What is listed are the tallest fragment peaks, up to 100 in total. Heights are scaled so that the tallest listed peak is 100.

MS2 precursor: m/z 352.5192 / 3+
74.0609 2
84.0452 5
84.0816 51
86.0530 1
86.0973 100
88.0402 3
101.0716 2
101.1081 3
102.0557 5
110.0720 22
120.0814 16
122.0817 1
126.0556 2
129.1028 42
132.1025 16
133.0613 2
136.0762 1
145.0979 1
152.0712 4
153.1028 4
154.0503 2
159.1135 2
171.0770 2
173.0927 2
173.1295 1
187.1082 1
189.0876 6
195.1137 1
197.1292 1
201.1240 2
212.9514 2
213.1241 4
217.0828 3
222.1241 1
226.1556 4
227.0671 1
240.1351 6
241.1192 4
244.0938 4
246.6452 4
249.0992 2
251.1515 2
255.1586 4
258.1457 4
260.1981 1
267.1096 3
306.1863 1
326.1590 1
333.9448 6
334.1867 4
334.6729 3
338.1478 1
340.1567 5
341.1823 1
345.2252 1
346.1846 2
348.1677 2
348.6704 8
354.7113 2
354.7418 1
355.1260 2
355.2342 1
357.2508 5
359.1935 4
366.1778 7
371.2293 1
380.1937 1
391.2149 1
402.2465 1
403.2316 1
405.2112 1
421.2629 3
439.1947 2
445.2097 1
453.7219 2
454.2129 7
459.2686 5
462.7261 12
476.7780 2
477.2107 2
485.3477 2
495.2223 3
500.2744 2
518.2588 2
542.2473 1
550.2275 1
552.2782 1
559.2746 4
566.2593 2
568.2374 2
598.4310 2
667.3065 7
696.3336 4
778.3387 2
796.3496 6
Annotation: y(1) +L = 132.1025; b(2) +KE = 258.1457; b(3) +T = 359.1935; b(5) +AE = 559.2746; b(6) +H = 696.3336; b(6)++ = 348.6704; b(7)++ +L = 405.2112; b(8)++ +D = 462.7261; b(2)-H2O = 240.1351; b(2)-NH3 = 241.1192; b(3)-H2O = 341.1823; b(5)-NH3 = 542.2473; b(6)-NH3++ = 340.1567; b(8)-H2O++ = 453.7219; b(8)-NH3++ = 454.2129; a(1) = 101.1081; internal-TA-CO = 145.0979; internal-TA = 173.0927; internal-EH-H2O = 249.0992; internal-HL = 251.1515; internal-EH = 267.1096; internal-AEH = 338.1478; internal-HLD = 366.1778; internal-EHL = 380.1937; internal-TAEH = 439.1947; internal-EHLD = 495.2223; imm. T = 74.0609; imm. E-H2O = 84.0452; imm. K-NH3 = 84.0816; imm. L/I = 86.0973; imm. D = 88.0402; imm. E = 102.0557; imm. H = 110.0720
Peptide: KETAEHLDL, 0.99
Modified residues: none | Formula: C45H74N12O17 | Theoretical neutral mass: 1054.5295 Da | Intensity explained: 59% | Bond coverage: 6 of 8 | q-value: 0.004 | Source protein: Liprin-beta-1 (PPFIBP1, Q86W92) | Residues: 549-557 | Measured neutral mass: 1054.536 Da | Stretches of unproven order: K1-E2, A4-E5

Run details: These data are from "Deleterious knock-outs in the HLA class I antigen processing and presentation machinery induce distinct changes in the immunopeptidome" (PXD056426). This sample is of Homo sapiens origin. Sample conditions: strain: HAP1; material: cultured cells; extract: HLA class I immunopeptides (W6/32 immunoprecipitation). Proteolytic digestion was not part of the sample preparation. MS/MS on Q Exactive HF, fragmentation by HCD.